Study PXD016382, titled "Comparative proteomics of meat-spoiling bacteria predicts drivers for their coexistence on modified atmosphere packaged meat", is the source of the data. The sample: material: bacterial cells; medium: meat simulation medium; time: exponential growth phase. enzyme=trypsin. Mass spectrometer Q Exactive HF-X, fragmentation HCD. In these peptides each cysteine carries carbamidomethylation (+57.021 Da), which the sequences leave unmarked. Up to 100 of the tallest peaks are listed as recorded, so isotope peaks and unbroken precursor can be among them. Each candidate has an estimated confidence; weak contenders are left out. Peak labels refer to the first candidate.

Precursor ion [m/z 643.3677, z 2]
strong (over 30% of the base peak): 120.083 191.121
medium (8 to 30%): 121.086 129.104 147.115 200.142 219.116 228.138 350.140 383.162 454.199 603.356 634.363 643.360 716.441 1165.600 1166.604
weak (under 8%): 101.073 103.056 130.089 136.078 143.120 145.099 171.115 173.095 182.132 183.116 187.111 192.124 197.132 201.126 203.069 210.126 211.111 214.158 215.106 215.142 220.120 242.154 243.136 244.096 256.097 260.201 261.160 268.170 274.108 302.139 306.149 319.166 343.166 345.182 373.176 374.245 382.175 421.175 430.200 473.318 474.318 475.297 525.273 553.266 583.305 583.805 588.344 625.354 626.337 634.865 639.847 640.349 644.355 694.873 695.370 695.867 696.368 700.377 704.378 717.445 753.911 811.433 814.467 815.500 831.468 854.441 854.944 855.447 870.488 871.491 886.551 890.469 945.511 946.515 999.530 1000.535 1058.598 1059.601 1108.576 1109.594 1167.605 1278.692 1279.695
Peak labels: y1 = 147.115 | y2 = 261.160 | y3 = 374.245 | y4 = 475.297 | y6 = 603.356 | y7 = 716.441 | y9 = 886.551 | y11 = 1058.598 | b2 = 228.138 | y1-H2O = 129.104 | y1-NH3 = 130.089 | b2-H2O = 210.126 | b2-NH3 = 211.111 | b4-H2O = 382.175 | b4-NH3 = 383.162 | b5-NH3 = 454.199 | b6-NH3 = 553.266 | a1 = 101.073 | a2 = 200.142 | precursor-H2O(2+) = 634.363 | int. IGA = 242.154 | int. GDA = 244.096 | int. VGDA = 343.166 | precursor-H2O(2+)+i = 634.865 | y7+i = 717.445 | y11+i = 1059.601
First choice: QVGDAVIGATLNK
Conf.: firm, 99%
PTMs: none; Molecular formula: C55H96N16O19; Calculated monoisotopic mass: 1284.7038 Da; Explained intensity: 27%; Bonds covered: 8 of 12; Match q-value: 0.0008; Order not fixed by the main ion series: Q1-V2, G3-D4, A5-V6, G8-A9